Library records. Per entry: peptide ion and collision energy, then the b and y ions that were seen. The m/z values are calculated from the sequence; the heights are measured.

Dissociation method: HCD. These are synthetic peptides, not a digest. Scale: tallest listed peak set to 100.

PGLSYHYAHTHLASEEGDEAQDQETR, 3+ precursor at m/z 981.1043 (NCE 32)
(155.081 48) = b2
(175.119 32) = y1
(268.166 26) = b3
(276.167 51) = y2
(355.198 25) = b4
(518.261 11) = b5
(533.268 81) = y4
(632.797 100) = b11^2
(648.295 22) = y5
(655.320 47) = b6
(689.339 82) = b12^2
(724.857 64) = b13^2
(768.373 22) = b14^2
(776.353 31) = y6
(818.383 27) = b7
(832.894 39) = b15^2
(847.390 59) = y7
(889.420 32) = b8
(897.416 52) = b16^2
(907.893 29) = y16^2
(925.926 16) = b17^2
(958.417 18) = y17^2
(976.433 77) = y8
(983.440 29) = b18^2
(1026.479 32) = b9
(1026.946 26) = y18^2
(1047.961 17) = b19^2
(1062.465 28) = y19^2
(1083.480 23) = b20^2
(1091.460 19) = y9
(1127.527 26) = b10
(1143.997 38) = y20^2
(1147.509 12) = b21^2
(1148.481 93) = y10
(1205.023 14) = b22^2
(1212.526 39) = y21^2
(1264.586 11) = b11
(1277.524 75) = y11
(1294.058 19) = y22^2
(1337.574 24) = y23^2
(1406.567 29) = y12
(1422.626 12) = y25^2
(1493.599 93) = y13
(1564.636 93) = y14
(1677.720 28) = y15

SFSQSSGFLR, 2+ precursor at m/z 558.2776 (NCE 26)
(175.119 6) = y1
(235.108 52) = b2
(288.203 5) = y2
(322.140 10) = b3
(397.711 4) = y7^2
(435.271 3) = y3
(441.227 17) = y8^2
(450.198 3) = b4
(492.293 16) = y4
(514.762 5) = y9^2
(537.230 3) = b5
(579.325 29) = y5
(666.357 75) = y6
(794.416 26) = y7
(881.448 100) = y8

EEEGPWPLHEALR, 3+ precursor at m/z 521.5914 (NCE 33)
(175.119 7) = y1
(259.092 9) = b2
(288.203 2) = y2
(313.174 38) = y5^2
(359.240 9) = y3
(369.716 9) = y6^2
(418.243 89) = y7^2
(488.283 19) = y4
(511.283 20) = y8^2
(559.809 10) = y9^2
(588.320 25) = y10^2
(625.342 34) = y5
(652.841 7) = y11^2
(738.426 13) = y6
(835.478 100) = y7
(1021.558 8) = y8

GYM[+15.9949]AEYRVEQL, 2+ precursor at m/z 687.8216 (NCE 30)
(132.102 18) = y1
(221.092 26) = b2
(260.160 18) = y2
(368.127 40) = b3
(439.165 9) = b4
(568.207 7) = b5
(577.779 9) = y9^2
(644.373 18) = y5
(807.436 58) = y6
(887.372 9) = b7
(936.479 51) = y7
(986.440 7) = b8
(1007.516 100) = y8
(1115.483 32) = b9
(1154.551 16) = y9

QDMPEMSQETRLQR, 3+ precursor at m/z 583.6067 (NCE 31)
(175.119 4) = y1
(244.093 12) = b2
(337.209 5) = y5^2
(375.133 5) = b3
(465.759 1) = y7^2
(509.275 11) = y8^2
(574.796 28) = y9^2
(639.317 20) = y10^2
(687.843 100) = y11^2
(753.364 24) = y12^2
(810.877 8) = y13^2

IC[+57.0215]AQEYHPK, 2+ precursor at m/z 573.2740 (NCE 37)
(147.113 12) = y1
(244.166 100) = y2
(274.122 48) = b2
(345.159 9) = b3
(381.224 38) = y3
(436.717 2) = y7^2
(473.218 1) = b4
(500.221 2) = b8^2
(516.732 11) = y8^2
(544.288 23) = y4
(602.260 8) = b5
(673.330 28) = y5
(801.389 30) = y6
(872.426 93) = y7
(1032.457 43) = y8

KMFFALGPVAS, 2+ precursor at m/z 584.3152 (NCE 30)
(106.050 21) = y1
(177.087 58) = y2
(260.143 3) = b2
(369.704 4) = b6^2
(373.208 9) = y4
(398.215 15) = b7^2
(407.211 6) = b3
(430.230 14) = y5
(446.741 8) = b8^2
(496.275 1) = b9^2
(543.314 3) = y6
(554.280 7) = b4
(614.351 3) = y7
(625.317 16) = b5
(738.401 28) = b6
(795.422 100) = b7
(892.475 4) = b8
(991.543 63) = b9
(1062.580 6) = b10

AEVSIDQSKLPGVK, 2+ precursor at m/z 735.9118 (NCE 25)
(147.113 18) = y1
(201.087 45) = b2
(246.181 3) = y2
(300.155 22) = b3
(303.203 6) = y3
(387.187 19) = b4
(400.255 100) = y4
(428.766 2) = y8^2
(486.280 8) = y9^2
(500.271 5) = b5
(513.340 19) = y5
(542.822 12) = y10^2
(586.338 62) = y11^2
(613.325 2) = b12^2
(615.298 9) = b6
(635.872 85) = y12^2
(641.434 9) = y6
(662.859 3) = b13^2
(700.393 10) = y13^2
(728.466 22) = y7
(743.357 4) = b7
(830.389 4) = b8
(856.525 18) = y8
(958.484 7) = b9
(971.552 53) = y9
(1071.568 35) = b10
(1084.636 14) = y10
(1168.621 1) = b11
(1171.668 28) = y11
(1225.642 3) = b12
(1270.737 6) = y12
(1324.711 9) = b13

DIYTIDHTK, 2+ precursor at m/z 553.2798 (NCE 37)
(147.113 100) = y1
(229.118 64) = b2
(248.160 40) = y2
(385.219 94) = y3
(439.224 17) = y7^2
(500.246 73) = y4
(613.330 65) = y5
(714.378 90) = y6
(877.441 96) = y7

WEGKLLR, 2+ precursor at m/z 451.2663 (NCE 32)
(175.119 15) = y1
(288.203 10) = y2
(293.705 4) = y5^2
(316.129 9) = b2
(358.227 3) = y6^2
(373.151 1) = b3
(401.287 25) = y3
(529.382 5) = y4
(586.404 100) = y5
(715.446 56) = y6

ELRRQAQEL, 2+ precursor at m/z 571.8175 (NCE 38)
(132.102 30) = y1
(243.134 63) = b2
(261.145 7) = y2
(278.172 11) = b4^2
(342.201 9) = b5^2
(377.720 23) = b6^2
(389.203 4) = y3
(399.235 7) = b3
(441.749 33) = b7^2
(450.754 100) = y7^2
(506.270 77) = b8^2
(507.296 96) = y8^2
(555.336 11) = b4
(683.395 2) = b5
(744.400 16) = y6
(754.432 9) = b6
(882.490 1) = b7

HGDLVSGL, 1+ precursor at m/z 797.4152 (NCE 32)
(189.123 1) = y2
(195.088 30) = b2
(276.155 4) = y3
(310.115 70) = b3
(375.224 3) = y4
(423.199 100) = b4
(522.267 100) = b5
(609.299 25) = b6
(666.321 11) = b7